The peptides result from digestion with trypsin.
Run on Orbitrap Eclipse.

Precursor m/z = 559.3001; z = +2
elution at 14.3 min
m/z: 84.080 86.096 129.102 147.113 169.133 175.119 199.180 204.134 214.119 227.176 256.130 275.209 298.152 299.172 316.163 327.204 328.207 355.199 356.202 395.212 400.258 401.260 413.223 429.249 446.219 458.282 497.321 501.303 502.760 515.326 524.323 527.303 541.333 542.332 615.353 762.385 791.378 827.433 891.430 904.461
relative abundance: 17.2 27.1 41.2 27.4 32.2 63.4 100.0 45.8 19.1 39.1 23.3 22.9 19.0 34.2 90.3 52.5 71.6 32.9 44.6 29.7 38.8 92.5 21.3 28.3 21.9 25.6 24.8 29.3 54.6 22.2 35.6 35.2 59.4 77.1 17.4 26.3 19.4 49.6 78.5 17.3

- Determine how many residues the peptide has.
  The peptide has 9 residues.

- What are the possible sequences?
  LLEM(+15.99)NPEKK (high, 99%)

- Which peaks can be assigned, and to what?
  199.180 a2, 891.430 y7, 502.760 y8++, 827.433 y7-CH4SO, 129.102 y1-H2O, 227.176 b2, 527.303 parent-CH4SO++, 299.172 y5-H2O++, 355.199 internal PEK, 501.303 y4, 147.113 y1, 86.096 immonium L/I, 762.385 y6, 275.209 y2, 446.219 y7++, 615.353 y5, 84.080 immonium K-NH3

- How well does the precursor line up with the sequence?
  With a calculated m/z of 559.2997, the error comes to +0.7 ppm.

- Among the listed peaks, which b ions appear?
  b2.

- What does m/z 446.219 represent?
  You are looking at y7++ at m/z 446.219, which corresponds to the last 7 residues (EMNPEKK), charge 2+.